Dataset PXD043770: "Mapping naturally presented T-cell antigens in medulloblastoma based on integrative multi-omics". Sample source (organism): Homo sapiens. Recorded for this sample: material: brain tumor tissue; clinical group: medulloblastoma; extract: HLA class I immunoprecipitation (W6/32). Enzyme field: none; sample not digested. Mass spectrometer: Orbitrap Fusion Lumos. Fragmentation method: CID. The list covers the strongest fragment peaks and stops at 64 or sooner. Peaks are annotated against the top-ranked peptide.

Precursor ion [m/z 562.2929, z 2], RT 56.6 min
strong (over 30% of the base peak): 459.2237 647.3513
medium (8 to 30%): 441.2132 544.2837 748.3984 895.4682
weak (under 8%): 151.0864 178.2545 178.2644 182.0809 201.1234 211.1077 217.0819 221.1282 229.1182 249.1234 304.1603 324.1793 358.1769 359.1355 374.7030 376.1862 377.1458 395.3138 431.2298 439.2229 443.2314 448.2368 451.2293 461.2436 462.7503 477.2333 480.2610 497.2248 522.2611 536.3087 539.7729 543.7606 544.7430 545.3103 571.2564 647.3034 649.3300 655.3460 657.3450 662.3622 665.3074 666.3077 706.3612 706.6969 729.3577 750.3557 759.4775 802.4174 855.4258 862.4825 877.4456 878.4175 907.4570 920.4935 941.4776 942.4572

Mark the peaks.
304.1603 is y(2) | 451.2293 is y(3) | 647.3513 is y(5) | 324.1793 is y(5)^2 | 748.3984 is y(6) | 374.7030 is y(6)^2 | 895.4682 is y(7) | 448.2368 is y(7)^2 | 229.1182 is b(2) | 376.1862 is b(3) | 477.2333 is b(4) | 211.1077 is b(2)-H2O | 358.1769 is b(3)-H2O | 459.2237 is b(4)-H2O | 655.3460 is b(6)-H2O | 802.4174 is b(7)-H2O | 201.1234 is a(2) | 221.1282 is internal FT-CO | 249.1234 is internal FT

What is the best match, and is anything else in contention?
  EVFTPVFER 99%

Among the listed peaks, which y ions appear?
y2, y3, y5, y6 and y7.